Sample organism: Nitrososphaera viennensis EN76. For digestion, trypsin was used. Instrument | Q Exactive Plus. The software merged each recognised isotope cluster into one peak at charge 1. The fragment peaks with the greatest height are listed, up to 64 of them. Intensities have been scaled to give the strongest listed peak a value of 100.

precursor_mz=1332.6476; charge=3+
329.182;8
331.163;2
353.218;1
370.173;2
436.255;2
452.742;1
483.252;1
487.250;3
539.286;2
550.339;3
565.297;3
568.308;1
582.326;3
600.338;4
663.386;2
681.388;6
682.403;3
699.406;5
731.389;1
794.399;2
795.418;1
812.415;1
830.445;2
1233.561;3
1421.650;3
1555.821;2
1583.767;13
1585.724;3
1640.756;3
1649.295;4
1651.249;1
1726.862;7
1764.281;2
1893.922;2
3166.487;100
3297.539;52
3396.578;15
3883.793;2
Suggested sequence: VLGTTQVMPVENVYNFGGFTDGDRC(cam)VFLAEEFGAKK
Reliability: 0.60
Observed mass: 3994.921 Da
Fragment assignments: [(329.18, "int. TQV"), (331.16, "int. TTQ"), (353.22, "b(4)-H2O"), (539.29, "int. PVENV"), (550.34, "y(5)"), (582.33, "b(6)-H2O"), (600.34, "b(6)"), (681.39, "b(7)-H2O"), (699.41, "b(7)"), (830.45, "b(8)"), (1583.77, "y(28)++"), (1640.76, "y(29)-NH3++"), (1649.30, "y(29)++"), (1726.86, "y(15)"), (3166.49, "y(28)"), (3297.54, "y(29)"), (3396.58, "y(30)")]